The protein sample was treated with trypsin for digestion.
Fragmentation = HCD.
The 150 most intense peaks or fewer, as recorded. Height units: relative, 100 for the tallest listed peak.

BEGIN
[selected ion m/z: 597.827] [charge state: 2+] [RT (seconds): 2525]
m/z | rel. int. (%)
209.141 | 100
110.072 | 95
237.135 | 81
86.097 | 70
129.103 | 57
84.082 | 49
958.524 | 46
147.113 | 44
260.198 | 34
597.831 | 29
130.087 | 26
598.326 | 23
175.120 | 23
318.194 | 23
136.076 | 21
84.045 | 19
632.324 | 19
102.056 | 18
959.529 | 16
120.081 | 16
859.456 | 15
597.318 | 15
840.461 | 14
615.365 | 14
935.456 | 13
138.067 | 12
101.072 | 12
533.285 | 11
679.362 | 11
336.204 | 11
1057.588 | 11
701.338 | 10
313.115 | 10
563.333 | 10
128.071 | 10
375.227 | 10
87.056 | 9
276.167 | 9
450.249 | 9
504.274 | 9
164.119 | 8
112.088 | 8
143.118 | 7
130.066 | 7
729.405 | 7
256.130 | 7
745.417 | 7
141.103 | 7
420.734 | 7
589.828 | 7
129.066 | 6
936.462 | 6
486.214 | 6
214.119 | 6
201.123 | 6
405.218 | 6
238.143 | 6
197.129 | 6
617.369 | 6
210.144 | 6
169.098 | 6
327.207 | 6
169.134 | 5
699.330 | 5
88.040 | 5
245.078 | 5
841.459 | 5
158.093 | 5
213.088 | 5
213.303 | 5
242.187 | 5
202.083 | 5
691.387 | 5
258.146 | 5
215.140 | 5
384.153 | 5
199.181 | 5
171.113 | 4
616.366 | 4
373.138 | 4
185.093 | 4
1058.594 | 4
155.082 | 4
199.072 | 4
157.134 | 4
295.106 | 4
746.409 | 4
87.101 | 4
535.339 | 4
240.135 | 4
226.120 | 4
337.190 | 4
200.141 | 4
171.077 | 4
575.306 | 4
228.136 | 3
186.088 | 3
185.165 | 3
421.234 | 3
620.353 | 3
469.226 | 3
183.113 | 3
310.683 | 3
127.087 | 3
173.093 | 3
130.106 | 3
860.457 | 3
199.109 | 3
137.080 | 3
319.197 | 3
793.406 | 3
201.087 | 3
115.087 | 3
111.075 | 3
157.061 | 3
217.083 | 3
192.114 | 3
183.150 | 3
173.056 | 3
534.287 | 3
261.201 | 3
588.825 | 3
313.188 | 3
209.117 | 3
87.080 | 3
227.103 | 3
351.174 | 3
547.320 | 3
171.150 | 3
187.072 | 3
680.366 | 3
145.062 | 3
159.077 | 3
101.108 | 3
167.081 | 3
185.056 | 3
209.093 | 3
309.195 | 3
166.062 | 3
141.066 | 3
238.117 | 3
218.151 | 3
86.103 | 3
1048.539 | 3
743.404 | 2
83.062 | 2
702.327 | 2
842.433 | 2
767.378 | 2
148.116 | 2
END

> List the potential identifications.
{"HVVNIGAEDLK": "99%"}

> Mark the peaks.
147.113 is y1 | 260.198 is y2 | 375.227 is y3 | 504.274 is y4 | 575.306 is y5 | 632.324 is y6 | 745.417 is y7 | 859.456 is y8 | 958.524 is y9 | 1057.588 is y10 | 237.135 is b2 | 336.204 is b3 | 450.249 is b4 | 563.333 is b5 | 620.353 is b6 | 310.683 is b6²⁺ | 691.387 is b7 | 935.456 is b9 | 1048.539 is b10 | 129.103 is y1-H2O | 130.087 is y1-NH3 | 242.187 is y2-H2O | 842.433 is y8-NH3 | 318.194 is b3-H2O | 337.190 is b7-H2O²⁺ | 209.141 is a2 | 535.339 is a5 | 588.825 is precursor-H2O²⁺ | 597.831 is precursor²⁺ | 101.072 is internal GA-CO | 129.066 is internal GA | 143.118 is internal IG-CO | 171.113 is internal IG | 173.093 is internal AE-CO | 200.141 is internal NI-CO | 201.087 is internal AE | 214.119 is internal VN | 217.083 is internal ED-CO | 228.136 is internal NI | 245.078 is internal ED | 313.188 is internal VVN | 327.207 is internal VNI | 373.138 is internal GAED | 84.045 is Imm-E-H2O | 84.082 is Imm-K-NH3 | 86.097 is Imm-L/I | 87.056 is Imm-N | 88.040 is Imm-D | 101.108 is Imm-K | 102.056 is Imm-E | 110.072 is Imm-H | 111.075 is Imm-H+i | 130.106 is y1-H2O+i | 148.116 is y1+i | 210.144 is a2+i | 261.201 is y2+i | 319.197 is b3-H2O+i | 860.457 is y8+i | 936.462 is b9+i | 959.529 is y9+i | 1058.594 is y10+i

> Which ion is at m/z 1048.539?
The m/z 1048.539 peak is b10, meaning the first 10 residues (HVVNIGAEDL), charge 1+.

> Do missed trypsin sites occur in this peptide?
Zero.

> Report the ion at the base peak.
The annotation at m/z 209.141 is a2, which stands for the first 2 residues (HV), charge 1+, minus CO.